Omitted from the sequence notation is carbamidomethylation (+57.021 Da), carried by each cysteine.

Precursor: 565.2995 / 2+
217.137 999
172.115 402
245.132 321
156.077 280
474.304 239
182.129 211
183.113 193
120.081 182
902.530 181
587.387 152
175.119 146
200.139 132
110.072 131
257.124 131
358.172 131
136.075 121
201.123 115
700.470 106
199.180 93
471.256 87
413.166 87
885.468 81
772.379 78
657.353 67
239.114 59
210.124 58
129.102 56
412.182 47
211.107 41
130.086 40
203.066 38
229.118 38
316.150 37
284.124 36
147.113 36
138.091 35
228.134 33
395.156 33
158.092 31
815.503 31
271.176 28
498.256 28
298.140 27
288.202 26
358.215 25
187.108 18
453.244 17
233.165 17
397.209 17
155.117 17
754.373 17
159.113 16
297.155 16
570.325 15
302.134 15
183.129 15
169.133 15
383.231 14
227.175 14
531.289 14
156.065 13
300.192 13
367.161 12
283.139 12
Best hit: MLLDSVLTTH
P(correct): 0.99
Modifications: none; Molecular formula: C49H84N12O16S; Calculated monoisotopic mass: 1128.5849 Da; Explained intensity: 51%; Protein match: Large ribosomal subunit protein mL48 (MRPL48, Q96GC5); Position in protein: 144-153
Marked peaks: {"217.14": "a2", "245.13": "b2", "156.08": "y1", "110.07": "imm H", "257.12": "y2", "358.17": "y3", "201.12": "internal LD-CO", "199.18": "internal LL-CO", "471.26": "y4", "885.47": "y8", "772.38": "y7", "657.35": "y6", "239.11": "y2-H2O", "203.07": "internal DS", "229.12": "internal LD", "316.15": "internal LDS", "284.12": "internal DSV-H2O", "298.14": "internal LDS-H2O", "358.22": "b3", "187.11": "internal SV", "453.24": "y4-H2O", "754.37": "y7-H2O", "159.11": "internal SV-CO", "570.33": "y5", "302.13": "internal DSV", "227.18": "internal LL", "300.19": "internal SVL"}

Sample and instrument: Organism(s): Homo sapiens. The fragmentation method was HCD.